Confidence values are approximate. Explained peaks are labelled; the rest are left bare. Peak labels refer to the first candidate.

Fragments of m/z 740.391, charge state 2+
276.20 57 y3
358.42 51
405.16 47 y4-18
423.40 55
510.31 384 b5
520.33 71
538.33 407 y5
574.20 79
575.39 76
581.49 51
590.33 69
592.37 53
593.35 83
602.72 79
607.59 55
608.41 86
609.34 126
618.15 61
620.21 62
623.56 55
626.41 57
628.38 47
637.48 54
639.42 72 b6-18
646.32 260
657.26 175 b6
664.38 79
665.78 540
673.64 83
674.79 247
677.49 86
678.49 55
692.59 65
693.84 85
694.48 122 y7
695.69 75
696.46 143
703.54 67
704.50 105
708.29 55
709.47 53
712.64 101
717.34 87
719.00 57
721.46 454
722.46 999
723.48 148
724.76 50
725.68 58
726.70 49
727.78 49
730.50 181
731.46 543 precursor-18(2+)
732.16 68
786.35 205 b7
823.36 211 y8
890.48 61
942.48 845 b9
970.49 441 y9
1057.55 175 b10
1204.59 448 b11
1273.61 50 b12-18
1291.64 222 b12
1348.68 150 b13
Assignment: IPSLVFEGVDFSGL
Chance of being right: 99%
Mods: none
Theoretical neutral mass: 1478.7657 Da
Explained intensity: 45%
Cleavages seen: 8 of 13
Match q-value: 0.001

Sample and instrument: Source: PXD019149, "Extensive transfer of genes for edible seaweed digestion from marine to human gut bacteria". Taxon: Bacteroides thetaiotaomicron. The digesting enzyme was trypsin. Mass spectrometer used: LTQ Orbitrap Classic. Fragment masses are of low resolution, good to about 0.5 m/z.